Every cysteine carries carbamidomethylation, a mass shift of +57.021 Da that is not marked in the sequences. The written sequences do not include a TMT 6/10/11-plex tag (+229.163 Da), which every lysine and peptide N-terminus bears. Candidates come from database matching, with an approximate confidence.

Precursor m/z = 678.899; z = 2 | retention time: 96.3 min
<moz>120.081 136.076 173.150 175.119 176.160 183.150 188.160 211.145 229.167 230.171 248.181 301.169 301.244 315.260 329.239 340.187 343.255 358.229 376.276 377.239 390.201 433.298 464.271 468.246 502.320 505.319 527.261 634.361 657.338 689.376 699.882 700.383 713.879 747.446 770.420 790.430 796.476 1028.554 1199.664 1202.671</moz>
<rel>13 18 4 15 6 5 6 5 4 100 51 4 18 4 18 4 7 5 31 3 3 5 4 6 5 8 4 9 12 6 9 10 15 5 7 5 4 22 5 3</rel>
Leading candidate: VPLEQLCLR, firm, 99%
Modified residues: only the fixed ones
Calculated mass: 1355.7798 Da
Bond coverage: 4 of 8
Protein: Putative ATP-dependent RNA helicase DHX57 (Dhx57, Q6P5D3)
Protein positions: 999-1007
Taxon: Mus musculus
Neutral mass: 1355.783 Da
Order not shown by the fragments: P2-E4, L6-L8
Matched peaks:
m/z 175.119: y1
m/z 230.171: whole tag
m/z 301.244: a1
m/z 329.239: b1
m/z 689.376: y5
m/z 796.476: b5
m/z 1028.554: y8

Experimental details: The sample was prepared from Mus musculus. Mouse model of Parkinson disease expressing A53T alpha-synuclein was compared with the same model carrying a mild mitochondrial protein import clogger (Ant1 mutant). Detergent-insoluble fractions of spinal cord were analysed by TMT proteomics to find co-aggregating mitochondrial proteins. Conditions of this sample: material: spinal cord, Triton X-100 insoluble fraction; extract: 0.5% Triton X-100 insoluble fraction. Cleaved with trypsin. Instrument: Orbitrap Fusion Lumos.